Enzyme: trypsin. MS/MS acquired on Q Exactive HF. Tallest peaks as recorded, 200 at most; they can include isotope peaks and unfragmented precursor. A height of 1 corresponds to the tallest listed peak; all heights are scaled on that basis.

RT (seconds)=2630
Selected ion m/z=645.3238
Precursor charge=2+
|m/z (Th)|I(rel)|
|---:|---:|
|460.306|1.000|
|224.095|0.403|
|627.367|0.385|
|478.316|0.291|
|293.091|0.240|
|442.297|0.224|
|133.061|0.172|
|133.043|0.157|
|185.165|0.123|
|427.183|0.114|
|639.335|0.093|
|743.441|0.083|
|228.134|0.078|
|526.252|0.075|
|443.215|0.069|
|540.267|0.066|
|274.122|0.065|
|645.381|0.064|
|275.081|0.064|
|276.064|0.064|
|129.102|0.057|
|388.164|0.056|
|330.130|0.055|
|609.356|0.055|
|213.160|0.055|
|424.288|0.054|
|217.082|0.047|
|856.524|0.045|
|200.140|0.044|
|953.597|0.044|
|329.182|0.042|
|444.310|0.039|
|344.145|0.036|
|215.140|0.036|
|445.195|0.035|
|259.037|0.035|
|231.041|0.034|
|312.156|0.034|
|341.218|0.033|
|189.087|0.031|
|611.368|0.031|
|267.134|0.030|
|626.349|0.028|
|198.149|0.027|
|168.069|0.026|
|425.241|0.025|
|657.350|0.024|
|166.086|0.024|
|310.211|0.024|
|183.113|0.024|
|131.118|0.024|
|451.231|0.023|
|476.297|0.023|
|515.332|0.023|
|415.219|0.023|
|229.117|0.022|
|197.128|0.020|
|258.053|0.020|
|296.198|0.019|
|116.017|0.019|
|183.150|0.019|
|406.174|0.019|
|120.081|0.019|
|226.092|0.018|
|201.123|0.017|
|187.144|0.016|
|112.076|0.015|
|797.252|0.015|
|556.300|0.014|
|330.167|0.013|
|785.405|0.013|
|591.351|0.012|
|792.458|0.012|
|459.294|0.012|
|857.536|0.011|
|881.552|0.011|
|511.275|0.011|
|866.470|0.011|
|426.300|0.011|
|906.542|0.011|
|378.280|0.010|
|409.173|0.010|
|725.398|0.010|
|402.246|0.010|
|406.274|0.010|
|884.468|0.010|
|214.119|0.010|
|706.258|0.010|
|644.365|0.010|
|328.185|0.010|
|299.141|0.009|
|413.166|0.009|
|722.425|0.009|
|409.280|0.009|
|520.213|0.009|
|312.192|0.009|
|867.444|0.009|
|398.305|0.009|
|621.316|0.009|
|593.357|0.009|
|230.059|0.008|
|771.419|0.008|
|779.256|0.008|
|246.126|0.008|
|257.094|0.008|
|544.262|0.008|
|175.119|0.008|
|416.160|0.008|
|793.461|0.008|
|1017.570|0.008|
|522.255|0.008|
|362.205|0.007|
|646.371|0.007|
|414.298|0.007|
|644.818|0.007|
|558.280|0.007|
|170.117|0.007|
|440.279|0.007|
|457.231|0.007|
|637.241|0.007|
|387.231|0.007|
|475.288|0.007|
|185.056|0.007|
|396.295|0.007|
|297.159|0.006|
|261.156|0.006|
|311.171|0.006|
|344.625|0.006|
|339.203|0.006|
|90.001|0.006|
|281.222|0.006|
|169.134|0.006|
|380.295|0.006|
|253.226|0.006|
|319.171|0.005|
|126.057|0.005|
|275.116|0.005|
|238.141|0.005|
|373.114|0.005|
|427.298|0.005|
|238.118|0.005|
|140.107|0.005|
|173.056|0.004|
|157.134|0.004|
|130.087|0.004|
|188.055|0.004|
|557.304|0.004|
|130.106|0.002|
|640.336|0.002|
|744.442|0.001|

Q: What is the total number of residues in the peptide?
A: It has 11 residues.

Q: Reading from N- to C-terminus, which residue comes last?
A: Asparagine (N).

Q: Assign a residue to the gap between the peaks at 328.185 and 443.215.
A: The observed gap, 115.030, agrees with the residue mass of aspartate (D), 115.027.

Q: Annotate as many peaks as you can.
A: 133.061 is y1+, 293.091 is y2+, 406.174 is y3+, 213.160 is b2+, 328.185 is b3+, 443.215 is b4+, 556.300 is b5+, 657.350 is b6+, 884.468 is b8+, 275.081 is y2-H2O+, 276.064 is y2-NH3+, 388.164 is y3-H2O+, 639.335 is b6-H2O+, 866.470 is b8-H2O+, 867.444 is b8-NH3+, 185.165 is a2+, 415.219 is a4+, 133.043 is C(cam) immonium, 557.304 is b5+ isotope, 640.336 is b6-H2O+ isotope

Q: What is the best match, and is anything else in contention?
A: IVDDLTINLC(cam)N
Reliability: almost certain, 99%